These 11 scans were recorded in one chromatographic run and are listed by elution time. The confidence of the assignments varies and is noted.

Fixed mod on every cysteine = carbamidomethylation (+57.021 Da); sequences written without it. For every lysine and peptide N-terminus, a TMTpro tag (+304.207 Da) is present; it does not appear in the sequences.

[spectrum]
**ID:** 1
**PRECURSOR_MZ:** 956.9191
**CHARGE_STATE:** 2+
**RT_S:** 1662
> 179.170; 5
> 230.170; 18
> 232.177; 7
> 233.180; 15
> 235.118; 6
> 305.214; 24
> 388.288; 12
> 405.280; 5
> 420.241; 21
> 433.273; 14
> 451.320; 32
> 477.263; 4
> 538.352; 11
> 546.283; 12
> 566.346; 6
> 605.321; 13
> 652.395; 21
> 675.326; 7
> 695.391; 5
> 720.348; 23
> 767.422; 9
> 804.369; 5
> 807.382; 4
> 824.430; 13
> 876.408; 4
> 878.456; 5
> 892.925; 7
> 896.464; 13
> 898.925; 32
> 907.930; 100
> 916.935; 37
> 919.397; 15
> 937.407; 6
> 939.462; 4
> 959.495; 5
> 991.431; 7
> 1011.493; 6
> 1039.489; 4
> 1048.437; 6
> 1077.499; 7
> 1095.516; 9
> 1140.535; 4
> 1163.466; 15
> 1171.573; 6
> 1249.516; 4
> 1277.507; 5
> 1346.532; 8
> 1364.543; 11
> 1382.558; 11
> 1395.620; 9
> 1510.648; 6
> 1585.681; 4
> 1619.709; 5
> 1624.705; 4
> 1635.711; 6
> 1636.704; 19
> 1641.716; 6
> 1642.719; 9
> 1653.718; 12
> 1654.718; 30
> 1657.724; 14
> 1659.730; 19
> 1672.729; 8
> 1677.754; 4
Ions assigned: y1 +K (451.320), y2 +D (566.346), y3 +E (695.391), y4 +E (824.430), y5 +D (939.462), b1 +Q (433.273), b3 +GD (605.321), b4 +D (720.348), b5 +S (807.382), y7-H3PO4 (1095.516), b6-H3PO4 (876.408), b7-H3PO4 (991.431), b9-H3PO4 (1249.516), b10-H3PO4 (1364.543), a1 (405.280), p-H3PO4++ (907.930), cleaved tag (305.214)
Best match: QGDDSS(ph)DEEDK, highly likely, 95%
Intensity explained: 36%

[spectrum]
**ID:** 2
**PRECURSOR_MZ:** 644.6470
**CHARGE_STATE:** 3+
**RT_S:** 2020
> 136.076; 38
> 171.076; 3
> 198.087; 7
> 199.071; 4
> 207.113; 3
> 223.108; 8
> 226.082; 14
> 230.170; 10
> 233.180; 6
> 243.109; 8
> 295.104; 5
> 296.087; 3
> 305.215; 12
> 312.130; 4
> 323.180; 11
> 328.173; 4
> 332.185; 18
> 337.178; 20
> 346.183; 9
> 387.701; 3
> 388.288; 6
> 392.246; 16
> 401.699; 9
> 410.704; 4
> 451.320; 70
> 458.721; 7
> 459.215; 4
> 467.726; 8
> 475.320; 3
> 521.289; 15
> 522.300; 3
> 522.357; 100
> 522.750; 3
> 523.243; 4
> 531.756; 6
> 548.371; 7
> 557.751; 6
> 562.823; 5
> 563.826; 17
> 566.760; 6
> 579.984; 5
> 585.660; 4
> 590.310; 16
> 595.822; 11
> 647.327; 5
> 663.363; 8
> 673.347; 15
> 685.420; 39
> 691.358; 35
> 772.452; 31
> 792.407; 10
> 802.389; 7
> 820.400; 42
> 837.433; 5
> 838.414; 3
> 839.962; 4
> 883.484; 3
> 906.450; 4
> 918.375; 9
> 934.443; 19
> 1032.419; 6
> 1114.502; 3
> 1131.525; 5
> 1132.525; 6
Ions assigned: y1 +K (451.320), y2 +A (522.357), y3 +Y (685.420), y4 +S (772.452), b1 +S (392.246), b2 +E (521.289), b5 +S(ph)TE (918.375), b6 +N (1032.419), y5-NH3 (883.484), b3-H3PO4 (590.310), b4-H3PO4 (691.358), b5-H3PO4 (820.400), b6-H3PO4 (934.443), internal NQ (243.109), imm Y (136.076), cleaved tag (305.215)
Best match: SES(ph)TENQSYAK, more likely than not, 80% or SEST(ph)ENQSYAK, less likely, 20%
Too few site-determining ions to place the modification firmly.

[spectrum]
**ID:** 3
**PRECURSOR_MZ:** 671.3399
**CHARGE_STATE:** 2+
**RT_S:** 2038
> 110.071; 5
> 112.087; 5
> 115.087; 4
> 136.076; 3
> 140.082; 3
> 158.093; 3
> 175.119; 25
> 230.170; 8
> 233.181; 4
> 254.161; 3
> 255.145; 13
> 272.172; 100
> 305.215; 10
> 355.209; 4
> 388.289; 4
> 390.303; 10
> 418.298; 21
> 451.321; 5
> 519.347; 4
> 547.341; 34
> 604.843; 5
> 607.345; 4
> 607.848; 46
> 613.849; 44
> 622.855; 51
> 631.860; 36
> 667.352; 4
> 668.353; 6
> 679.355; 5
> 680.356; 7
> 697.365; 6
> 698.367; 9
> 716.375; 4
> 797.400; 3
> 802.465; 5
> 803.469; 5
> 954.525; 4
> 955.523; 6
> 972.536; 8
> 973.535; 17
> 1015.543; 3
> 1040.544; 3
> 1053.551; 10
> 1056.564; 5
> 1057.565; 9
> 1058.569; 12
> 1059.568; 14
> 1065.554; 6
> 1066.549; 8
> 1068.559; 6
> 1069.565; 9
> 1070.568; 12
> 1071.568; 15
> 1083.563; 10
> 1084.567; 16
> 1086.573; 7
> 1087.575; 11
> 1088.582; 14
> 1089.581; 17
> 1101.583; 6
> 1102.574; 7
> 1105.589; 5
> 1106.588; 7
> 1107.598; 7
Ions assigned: y1 +R (175.119), y2 +P (272.172), b1 +I (418.298), b2 +E (547.341), b5 +PGT (802.465), y1-NH3 (158.093), y2-H2O (254.161), y2-NH3 (255.145), y3-H3PO4 (355.209), y7-H3PO4 (697.365), b7-H3PO4 (972.536), a1 (390.303), a2 (519.347), imm R-NH3 (112.087), cleaved tag (305.215)
Best match: IEPGTST(ph)PR, highly likely, 95%
Intensity explained: 33%

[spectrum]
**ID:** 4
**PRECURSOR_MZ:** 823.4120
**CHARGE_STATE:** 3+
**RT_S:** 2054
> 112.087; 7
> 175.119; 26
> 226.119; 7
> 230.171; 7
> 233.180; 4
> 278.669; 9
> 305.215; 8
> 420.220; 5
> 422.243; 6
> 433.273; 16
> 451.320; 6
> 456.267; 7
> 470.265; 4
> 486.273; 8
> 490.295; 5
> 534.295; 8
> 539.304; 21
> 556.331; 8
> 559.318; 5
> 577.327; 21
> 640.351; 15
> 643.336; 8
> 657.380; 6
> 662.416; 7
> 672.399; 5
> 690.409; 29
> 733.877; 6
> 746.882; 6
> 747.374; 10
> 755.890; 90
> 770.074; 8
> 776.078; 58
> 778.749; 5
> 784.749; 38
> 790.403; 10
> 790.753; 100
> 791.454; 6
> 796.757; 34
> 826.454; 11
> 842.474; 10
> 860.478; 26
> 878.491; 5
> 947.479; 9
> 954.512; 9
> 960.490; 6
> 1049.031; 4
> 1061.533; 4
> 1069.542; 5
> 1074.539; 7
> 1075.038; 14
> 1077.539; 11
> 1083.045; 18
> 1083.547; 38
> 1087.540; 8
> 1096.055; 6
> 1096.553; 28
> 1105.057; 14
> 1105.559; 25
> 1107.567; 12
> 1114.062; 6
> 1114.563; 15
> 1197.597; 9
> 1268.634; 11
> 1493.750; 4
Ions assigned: y1 +R (175.119), y4 +PQR (556.331), y4++ (278.669), y5 +T (657.380), y7++ +SV (422.243), y8++ +Q (486.273), y11++ +ANE (643.336), y13++ +PQ (755.890), b1 +Q (433.273), b2 +G (490.295), b3 +S (577.327), b4 +I (690.409), b5 +T (791.454), y4-NH3 (539.304), y5-NH3 (640.351), y7-NH3 (826.454), y8-NH3 (954.512), y9-NH3 (1083.547), y10-NH3 (1197.597), y11-NH3 (1268.634), y13-NH3 (1493.750), y13-H2O++ (746.882), y13-NH3++ (747.374), y14-H3PO4++ (790.403), b3-H2O (559.318), b4-H2O (672.399), b6-H3PO4 (860.478), a4 (662.416), p-H3PO4+++ (790.753), internal PQ (226.119), imm R-NH3 (112.087), cleaved tag (305.215)
Best match: QGSITS(ph)PQANEQSVTPQRR, almost certain, 99%
Intensity explained: 58%

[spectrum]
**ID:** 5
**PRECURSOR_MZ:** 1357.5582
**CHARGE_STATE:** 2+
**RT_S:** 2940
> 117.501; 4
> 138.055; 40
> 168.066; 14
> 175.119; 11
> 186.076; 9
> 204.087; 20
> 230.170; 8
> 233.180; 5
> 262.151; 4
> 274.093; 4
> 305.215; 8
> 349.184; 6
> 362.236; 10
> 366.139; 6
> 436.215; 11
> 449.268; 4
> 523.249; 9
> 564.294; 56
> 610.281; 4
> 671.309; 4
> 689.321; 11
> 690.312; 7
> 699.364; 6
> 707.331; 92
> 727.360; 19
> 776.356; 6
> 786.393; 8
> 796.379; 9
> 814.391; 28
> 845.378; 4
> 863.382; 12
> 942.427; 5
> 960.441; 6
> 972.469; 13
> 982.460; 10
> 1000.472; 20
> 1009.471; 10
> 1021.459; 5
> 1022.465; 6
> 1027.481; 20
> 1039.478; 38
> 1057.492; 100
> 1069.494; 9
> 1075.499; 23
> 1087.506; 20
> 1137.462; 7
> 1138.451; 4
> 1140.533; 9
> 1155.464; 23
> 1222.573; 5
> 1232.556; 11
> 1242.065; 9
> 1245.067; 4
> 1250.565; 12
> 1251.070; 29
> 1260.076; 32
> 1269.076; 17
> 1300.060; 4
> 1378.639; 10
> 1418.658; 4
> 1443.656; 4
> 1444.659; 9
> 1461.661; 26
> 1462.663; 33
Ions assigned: y1 +R (175.119), y2 +S (262.151), y3 +S (349.184), y4 +S (436.215), y5 +S (523.249), y6 +S (610.281), y7 +P (707.331), y11 (1155.464), b1 +G (362.236), b2 +S (449.268), b3 +D (564.294), b4 +Y (727.360), b5 +S (814.391), b6 +W (1000.472), b7 +S (1087.506), b8 +Y (1250.565), b9 +Q (1378.639), y7-H2O (689.321), y7-NH3 (690.312), y8-H3PO4 (776.356), y9-H3PO4 (863.382), y10-H3PO4 (960.441), y11-H3PO4 (1057.492), y11-H2O (1137.462), y11-NH3 (1138.451), b5-H2O (796.379), b6-H2O (982.460), b7-H2O (1069.494), b8-H2O (1232.556), b10-H3PO4 (1461.661), a4 (699.364), a5 (786.393), a6 (972.469), a8 (1222.573), cleaved tag (305.215), b10-H3PO4 M+1 (1462.663)
Best match: GSDYSWSYQT(ph)PPSS(ph)PSSSSSR, almost certain, 98%
Intensity explained: 65%

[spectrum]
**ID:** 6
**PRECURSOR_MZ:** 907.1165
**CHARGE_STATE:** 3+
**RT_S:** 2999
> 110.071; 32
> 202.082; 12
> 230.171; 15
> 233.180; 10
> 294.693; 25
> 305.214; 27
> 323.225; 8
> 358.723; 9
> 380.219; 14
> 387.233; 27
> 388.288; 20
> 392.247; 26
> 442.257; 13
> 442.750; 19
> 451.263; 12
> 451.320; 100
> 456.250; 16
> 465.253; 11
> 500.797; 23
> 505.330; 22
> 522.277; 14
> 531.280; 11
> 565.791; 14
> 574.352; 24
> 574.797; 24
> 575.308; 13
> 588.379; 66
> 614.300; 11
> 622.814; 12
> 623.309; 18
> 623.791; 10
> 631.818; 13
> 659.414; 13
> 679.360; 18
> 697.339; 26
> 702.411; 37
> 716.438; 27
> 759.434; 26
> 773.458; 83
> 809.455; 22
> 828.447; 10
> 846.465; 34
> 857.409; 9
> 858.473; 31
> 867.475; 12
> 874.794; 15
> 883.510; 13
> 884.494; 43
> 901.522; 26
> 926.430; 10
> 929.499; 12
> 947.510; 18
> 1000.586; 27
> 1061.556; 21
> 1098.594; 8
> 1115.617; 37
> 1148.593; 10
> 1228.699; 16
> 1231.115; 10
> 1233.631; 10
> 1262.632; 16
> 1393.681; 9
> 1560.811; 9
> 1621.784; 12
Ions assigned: y1 +K (451.320), y2 +H (588.379), y2++ (294.693), y3 +A (659.414), y4 +G (716.438), y4++ (358.723), y5 +G (773.458), y5++ (387.233), y6 +Q (901.522), y6++ (451.263), y7 +V (1000.586), y7++ (500.797), y8 +D (1115.617), y9 +L (1228.699), y12 +SNM (1560.811), b1 +S (392.247), b2 +L (505.330), b5 +S(ph)QG (857.409), y6-NH3 (884.494), y6-NH3++ (442.750), y8-NH3 (1098.594), b3-H3PO4 (574.352), b4-H3PO4 (702.411), b5-H3PO4 (759.434), b6-H3PO4 (846.465), b6-H2O (926.430), b7-H3PO4 (947.510), b8-H3PO4 (1061.556), b9-H3PO4 (1148.593), b10-H3PO4 (1262.632), b11-H3PO4 (1393.681), b13-H3PO4 (1621.784), internal NS (202.082), imm H (110.071), cleaved tag (305.214)
Best match: SLS(ph)QGSTNSNMLDVQGGAHK, almost certain, 98%
Intensity explained: 68%

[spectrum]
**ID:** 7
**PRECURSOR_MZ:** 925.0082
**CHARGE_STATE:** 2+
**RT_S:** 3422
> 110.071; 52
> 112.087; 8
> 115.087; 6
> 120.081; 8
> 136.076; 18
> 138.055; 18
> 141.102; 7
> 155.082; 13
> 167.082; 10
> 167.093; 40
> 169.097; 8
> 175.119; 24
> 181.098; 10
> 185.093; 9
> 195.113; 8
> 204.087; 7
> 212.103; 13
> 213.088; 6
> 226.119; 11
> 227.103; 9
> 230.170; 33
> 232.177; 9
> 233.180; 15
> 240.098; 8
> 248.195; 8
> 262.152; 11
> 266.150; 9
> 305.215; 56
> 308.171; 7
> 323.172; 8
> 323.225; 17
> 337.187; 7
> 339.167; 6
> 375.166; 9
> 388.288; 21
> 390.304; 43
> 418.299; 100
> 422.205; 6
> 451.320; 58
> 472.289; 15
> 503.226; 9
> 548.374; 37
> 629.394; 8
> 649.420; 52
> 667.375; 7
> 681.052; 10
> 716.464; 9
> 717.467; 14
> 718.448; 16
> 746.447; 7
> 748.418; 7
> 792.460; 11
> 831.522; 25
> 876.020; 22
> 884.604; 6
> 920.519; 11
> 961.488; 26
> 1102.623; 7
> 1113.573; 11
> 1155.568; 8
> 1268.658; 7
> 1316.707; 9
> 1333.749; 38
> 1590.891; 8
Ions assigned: y1 +K (451.320), y3 +PT (649.420), b1 +I (418.299), b3 +PN (629.394), b4 +Y (792.460), b5 +Q (920.519), y4-H3PO4 (718.448), y5-H3PO4 (831.522), y9-H3PO4 (1333.749), y9-H3PO4++ (667.375), b7-H3PO4 (1102.623), a1 (390.304), p-H3PO4++ (876.020), internal PNY (375.166), internal PNYQ (503.226), imm Y (136.076), cleaved tag (305.215)
Best match: IPNYQLS(ph)PTK, almost certain, 98%
Intensity explained: 45%

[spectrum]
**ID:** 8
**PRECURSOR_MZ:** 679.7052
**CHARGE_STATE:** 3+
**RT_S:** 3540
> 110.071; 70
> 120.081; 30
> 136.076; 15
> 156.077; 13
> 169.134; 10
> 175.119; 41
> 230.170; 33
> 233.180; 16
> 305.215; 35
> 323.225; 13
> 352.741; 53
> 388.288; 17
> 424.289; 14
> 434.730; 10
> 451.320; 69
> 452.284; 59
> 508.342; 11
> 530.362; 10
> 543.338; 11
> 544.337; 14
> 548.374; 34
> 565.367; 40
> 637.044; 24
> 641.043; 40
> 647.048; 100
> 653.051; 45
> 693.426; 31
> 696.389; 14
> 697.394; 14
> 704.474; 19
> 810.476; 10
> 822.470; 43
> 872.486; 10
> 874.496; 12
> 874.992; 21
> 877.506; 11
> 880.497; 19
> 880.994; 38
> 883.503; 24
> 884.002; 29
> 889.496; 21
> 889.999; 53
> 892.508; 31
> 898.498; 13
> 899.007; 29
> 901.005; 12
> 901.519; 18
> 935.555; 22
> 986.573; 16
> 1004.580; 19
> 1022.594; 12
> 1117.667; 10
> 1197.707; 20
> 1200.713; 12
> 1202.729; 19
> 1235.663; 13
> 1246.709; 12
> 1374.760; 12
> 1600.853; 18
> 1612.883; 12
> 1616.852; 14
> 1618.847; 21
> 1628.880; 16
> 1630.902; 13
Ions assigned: y1 +R (175.119), y3 +PK (704.474), y3++ (352.741), b1 +F (452.284), b2 +I (565.367), b3 +Q (693.426), b4 +E (822.470), b5 +L (935.555), b6 +S (1022.594), y8-H3PO4 (1117.667), y9-H3PO4 (1246.709), y10-H3PO4 (1374.760), b6-H2O (1004.580), b9-H3PO4 (1235.663), a1 (424.289), p-H3PO4+++ (647.048), imm F (120.081), cleaved tag (305.215)
Best match: FIQELSGSS(ph)PKR, more likely than not, 70% or FIQELSGS(ph)SPKR, less likely, 15% or FIQELS(ph)GSSPKR, less likely, 10%
Too few site-determining ions to place the modification firmly.

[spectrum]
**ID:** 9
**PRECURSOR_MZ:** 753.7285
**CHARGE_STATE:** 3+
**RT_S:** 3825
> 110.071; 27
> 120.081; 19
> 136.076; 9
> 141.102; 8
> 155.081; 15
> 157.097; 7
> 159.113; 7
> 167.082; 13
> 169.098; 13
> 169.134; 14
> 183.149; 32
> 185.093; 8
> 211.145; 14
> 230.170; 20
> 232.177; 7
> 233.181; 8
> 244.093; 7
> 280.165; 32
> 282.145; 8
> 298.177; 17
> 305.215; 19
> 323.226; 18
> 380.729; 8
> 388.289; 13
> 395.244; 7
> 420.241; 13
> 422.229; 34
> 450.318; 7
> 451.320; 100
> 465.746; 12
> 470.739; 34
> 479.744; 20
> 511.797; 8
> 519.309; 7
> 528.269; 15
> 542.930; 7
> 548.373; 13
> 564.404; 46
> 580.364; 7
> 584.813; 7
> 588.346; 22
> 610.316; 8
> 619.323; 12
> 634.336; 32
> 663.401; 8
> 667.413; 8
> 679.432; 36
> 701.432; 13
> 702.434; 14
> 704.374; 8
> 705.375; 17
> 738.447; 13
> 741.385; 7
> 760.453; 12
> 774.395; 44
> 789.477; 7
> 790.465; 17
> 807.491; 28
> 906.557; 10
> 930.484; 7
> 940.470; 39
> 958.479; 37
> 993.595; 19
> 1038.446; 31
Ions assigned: y1 +K (451.320), y2 +L (564.404), y3 +D (679.432), y4 +Q (807.491), y5 +V (906.557), y6 +S (993.595), b1 +D (420.241), b2 +V (519.309), b3 +D (634.336), b4 +A (705.375), y4-H2O (789.477), y4-NH3 (790.465), y4-H2O++ (395.244), b5-H3PO4 (774.395), b7-H3PO4 (958.479), b7-H2O (1038.446), internal PS-CO (157.097), internal PS-H2O (167.082), internal PL-CO (183.149), internal PS (185.093), internal PL (211.145), internal QD (244.093), internal SPL-H2O (280.165), internal PSP (282.145), internal SPL (298.177), cleaved tag (305.215)
Best match: DVDAS(ph)PSPLSVQDLK, highly likely, 95%
Intensity explained: 54%

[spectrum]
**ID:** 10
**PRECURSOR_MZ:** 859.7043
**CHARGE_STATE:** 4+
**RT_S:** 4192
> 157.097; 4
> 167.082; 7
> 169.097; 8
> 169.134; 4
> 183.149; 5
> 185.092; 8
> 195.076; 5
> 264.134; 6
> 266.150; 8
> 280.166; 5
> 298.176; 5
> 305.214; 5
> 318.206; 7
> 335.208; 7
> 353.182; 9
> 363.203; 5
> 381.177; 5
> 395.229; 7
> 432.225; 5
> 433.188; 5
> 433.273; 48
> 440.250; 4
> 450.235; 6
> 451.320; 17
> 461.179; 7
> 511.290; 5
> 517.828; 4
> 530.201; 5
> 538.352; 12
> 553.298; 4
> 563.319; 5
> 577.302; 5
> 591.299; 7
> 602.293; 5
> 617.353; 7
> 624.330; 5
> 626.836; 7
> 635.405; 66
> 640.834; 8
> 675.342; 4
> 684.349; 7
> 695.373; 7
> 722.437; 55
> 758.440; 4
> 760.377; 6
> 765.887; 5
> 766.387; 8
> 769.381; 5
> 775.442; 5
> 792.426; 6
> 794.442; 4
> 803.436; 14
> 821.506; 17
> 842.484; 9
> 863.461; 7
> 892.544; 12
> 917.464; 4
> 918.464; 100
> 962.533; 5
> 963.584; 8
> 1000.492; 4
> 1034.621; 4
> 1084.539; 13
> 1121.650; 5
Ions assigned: y1 +K (451.320), y2 +S (538.352), y3 +P (635.405), y3++ (318.206), y4 +S (722.437), y5 +V (821.506), y6 +A (892.544), y7 +A (963.584), y8 +A (1034.621), y9 +S (1121.650), y13++ (758.440), y15++ +PA (842.484), b1 +Q (433.273), b3 +PS (617.353), b4 +W (803.436), b5 +D (918.464), b7-H3PO4 (1084.539), a4 (775.442), internal PS-CO (157.097), internal PS-H2O (167.082), internal PA (169.097), internal PS (185.092), internal PAP (266.150), internal TVP-H2O (280.166), internal TVP (298.176), internal PAPS (353.182), internal PSPL (395.229), internal PLSAA (440.250), internal PAPSP (450.235), internal PS(ph)PV (461.179), internal PLSAAA (511.290), internal PSPLSA (553.298), internal PAPSPL (563.319), cleaved tag (305.214)
Best match: QPSWDPS(ph)PVSSTVPAPSPLSAAAVSPSK, highly likely, 90%
Intensity explained: 75%

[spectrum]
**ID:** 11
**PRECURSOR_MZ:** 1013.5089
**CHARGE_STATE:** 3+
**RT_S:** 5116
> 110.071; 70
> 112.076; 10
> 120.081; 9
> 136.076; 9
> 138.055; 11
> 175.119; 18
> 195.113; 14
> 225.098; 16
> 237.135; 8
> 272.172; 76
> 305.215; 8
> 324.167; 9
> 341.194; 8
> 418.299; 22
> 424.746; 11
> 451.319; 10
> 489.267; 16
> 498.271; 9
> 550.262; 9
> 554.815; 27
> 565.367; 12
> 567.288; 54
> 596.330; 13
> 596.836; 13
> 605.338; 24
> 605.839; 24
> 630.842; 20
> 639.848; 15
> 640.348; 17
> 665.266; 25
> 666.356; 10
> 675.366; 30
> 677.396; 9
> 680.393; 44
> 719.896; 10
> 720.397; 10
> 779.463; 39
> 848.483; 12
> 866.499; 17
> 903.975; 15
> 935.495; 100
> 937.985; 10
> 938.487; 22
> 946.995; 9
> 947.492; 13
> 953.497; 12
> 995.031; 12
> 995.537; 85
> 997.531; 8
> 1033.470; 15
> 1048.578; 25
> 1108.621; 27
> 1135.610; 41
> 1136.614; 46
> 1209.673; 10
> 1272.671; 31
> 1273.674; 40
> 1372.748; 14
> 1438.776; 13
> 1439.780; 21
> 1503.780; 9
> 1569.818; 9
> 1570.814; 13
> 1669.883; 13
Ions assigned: y1 +R (175.119), y2 +P (272.172), y5 +PES(ph) (665.266), y9 (1033.470), b1 +L (418.299), b2 +F (565.367), b3 +D (680.393), b4 +V (779.463), b5 +S (866.499), b6 +E (995.537), b7 +I (1108.621), b8 +T (1209.673), b11 +SAA (1438.776), b12 +M (1569.818), b15++ +VHS (946.995), y3-H3PO4 (341.194), y5-H3PO4 (567.288), y6-H3PO4 (666.356), y9-H3PO4 (935.495), y10-H3PO4 (1048.578), y11-H3PO4 (1135.610), y12-H3PO4 (1272.671), b5-H2O (848.483), b15-H2O++ (937.985), internal HS (225.098), internal VH (237.135), internal VHS (324.167), imm H (110.071), imm F (120.081), cleaved tag (305.215), b15-H2O++ M+1 (938.487), b15++ M+1 (947.492), y11-H3PO4 M+1 (1136.614), y12-H3PO4 M+1 (1273.674), b11 M+1 (1439.780), b12 M+1 (1570.814)
Best match: LFDVSEITSAAMVHSLPTAVPES(ph)PR, almost certain, 99%
Intensity explained: 71%

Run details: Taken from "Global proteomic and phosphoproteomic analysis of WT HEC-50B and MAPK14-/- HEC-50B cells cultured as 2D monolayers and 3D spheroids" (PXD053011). Derived from Homo sapiens. CSK lysis, reduction/alkylation, LysC/trypsin digestion, TMTpro 16plex labelling, pooling, high pH reversed-phase fractionation, Fe-NTA phosphopeptide enrichment; nanoLC on Aurora C18, 100 min gradient, Orbitrap Exploris 480 turboTMTpro, HCD. Experimental condition: strain: HEC-50B; material: cells; time: 12 days culture; extract: phosphopeptides (Fe-NTA enrichment); mixed conditions: wild type and MAPK14 knockout, 2D monolayer and 3D spheroid; fraction: 2. Enzyme used for proteolysis: trypsin. Instrument: Orbitrap Exploris 480 (fragmentation by HCD).